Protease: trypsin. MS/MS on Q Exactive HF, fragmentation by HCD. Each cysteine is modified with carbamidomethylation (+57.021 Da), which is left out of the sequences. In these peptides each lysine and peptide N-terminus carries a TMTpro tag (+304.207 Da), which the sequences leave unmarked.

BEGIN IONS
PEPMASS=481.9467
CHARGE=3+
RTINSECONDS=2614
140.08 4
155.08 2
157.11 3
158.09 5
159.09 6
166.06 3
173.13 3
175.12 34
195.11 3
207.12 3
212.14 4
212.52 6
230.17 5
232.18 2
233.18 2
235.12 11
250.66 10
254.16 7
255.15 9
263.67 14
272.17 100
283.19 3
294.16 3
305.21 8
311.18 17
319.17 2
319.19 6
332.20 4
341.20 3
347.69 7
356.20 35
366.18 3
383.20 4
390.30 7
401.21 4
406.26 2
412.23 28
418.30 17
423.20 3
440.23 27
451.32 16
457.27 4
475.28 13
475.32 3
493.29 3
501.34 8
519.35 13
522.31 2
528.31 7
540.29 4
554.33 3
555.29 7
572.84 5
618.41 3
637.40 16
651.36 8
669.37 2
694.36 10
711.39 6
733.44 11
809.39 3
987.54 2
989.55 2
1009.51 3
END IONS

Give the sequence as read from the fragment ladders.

The neutral mass calculated from the precursor m/z 481.9467 and charge 3+ is 1442.818 Da.

The y-ion series, read from the C-terminus, with a start of 19.018 (water plus a proton):
y1 175.12: +156.10 = R
y2 272.17: +97.05 = P
y3 401.21: +129.04 = E
y? 711.39: +310.18 = a gap that this step does not resolve
MH+ - last y ion: 732.44 = a gap that this step does not resolve

b-ion ladder, read starting at the N-terminus, from a single proton (1.007):
b1 418.30: +417.29 = L/I with the terminal +304.21
b2 519.35: +101.05 = T
b3 618.41: +99.06 = V
b4 733.44: +115.03 = D

Putting the steps together: LTVD(310.18 Da)EPR. This is not a full sequence. I and L are not distinguished.

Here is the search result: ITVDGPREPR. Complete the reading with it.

310.18 = GPR (calculated 310.175)
Peptide mass: 1442.817 Da (calculated).

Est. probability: 0.99
Peak labels: 155.08 internal-GP; 157.11 y1-H2O+; 158.09 y1-NH3+; 175.12 y1+; 254.16 y2-H2O+; 255.15 y2-NH3+; 272.17 y2+; 305.21 intact tag; 311.18 internal-GPR; 319.17 y5-NH3++; 347.69 y6-NH3++; 356.20 y6++; 383.20 y3-H2O+; 390.30 a1+; 401.21 y3+; 418.30 b1+; 440.23 internal-GPRE; 501.34 b2-H2O+; 519.35 b2+; 522.31 b7++; 540.29 y4-NH3+; 618.41 b3+; 694.36 y6-NH3+; 711.39 y6+; 733.44 b4+; 809.39 y7-NH3+; 1009.51 y9-NH3+